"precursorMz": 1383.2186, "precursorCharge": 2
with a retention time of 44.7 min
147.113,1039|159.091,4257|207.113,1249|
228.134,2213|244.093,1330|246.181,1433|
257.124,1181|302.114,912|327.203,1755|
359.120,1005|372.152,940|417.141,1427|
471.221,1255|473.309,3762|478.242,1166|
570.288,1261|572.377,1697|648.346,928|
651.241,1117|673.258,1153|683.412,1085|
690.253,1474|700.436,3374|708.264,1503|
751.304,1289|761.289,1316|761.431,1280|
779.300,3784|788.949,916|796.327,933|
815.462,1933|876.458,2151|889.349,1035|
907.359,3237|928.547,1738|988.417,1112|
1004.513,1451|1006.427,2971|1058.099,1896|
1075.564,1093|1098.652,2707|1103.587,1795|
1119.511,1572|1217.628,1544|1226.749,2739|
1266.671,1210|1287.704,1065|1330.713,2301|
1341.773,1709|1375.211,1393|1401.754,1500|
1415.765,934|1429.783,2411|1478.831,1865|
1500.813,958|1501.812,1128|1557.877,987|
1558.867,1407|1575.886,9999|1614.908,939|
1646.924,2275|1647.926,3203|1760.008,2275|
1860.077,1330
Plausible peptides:
- AYWDDGAQVLAPHDKGIIDQVNLVK | 99%
Mods: none
Formula: C125H193N33O38
Mass error: +1.5 ppm
Explained intensity: 74%
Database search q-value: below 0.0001
Observed mass: 2764.423 Da
Interpreted peaks: 147.113 = y1, 159.091 = imm. W, 207.113 = a2, 228.134 = int QV, 244.093 = int DQ, 246.181 = y2, 257.124 = int GAQ, 302.114 = int WD, 327.203 = int VNL, 359.120 = int DDGA, 372.152 = int DGAQ, 417.141 = int WDD, 473.309 = y4, 478.242 = int PHDK, 572.377 = y5, 648.346 = int PHDKGI, 651.241 = b5, 683.412 = y6-NH3, 690.253 = b6-H2O, 700.436 = y6, 708.264 = b6, 751.304 = a7, 761.289 = b7-H2O, 779.300 = b7, 815.462 = y7, 889.349 = b8-H2O, 907.359 = b8, 928.547 = y8, 988.417 = b9-H2O, 1006.427 = b9, 1058.099 = y20(2+), 1098.652 = y10, 1119.511 = b10, 1226.749 = y11, 1341.773 = y12, 1478.831 = y13, 1557.877 = y14-H2O, 1558.867 = y14-NH3, 1575.886 = y14, 1646.924 = y15, 1647.926 = y15 M+1, 1760.008 = y16

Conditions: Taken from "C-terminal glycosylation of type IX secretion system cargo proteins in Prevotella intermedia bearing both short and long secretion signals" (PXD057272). Biological source: Prevotella intermedia ATCC 25611 = DSM 20706. Experimental condition: strain: ATCC 25611; medium: brain-heart infusion and tryptic soy broth with hemin, vitamin K and cysteine; time: 24 h growth. enzyme=trypsin. Spectrometer: Orbitrap Fusion Lumos.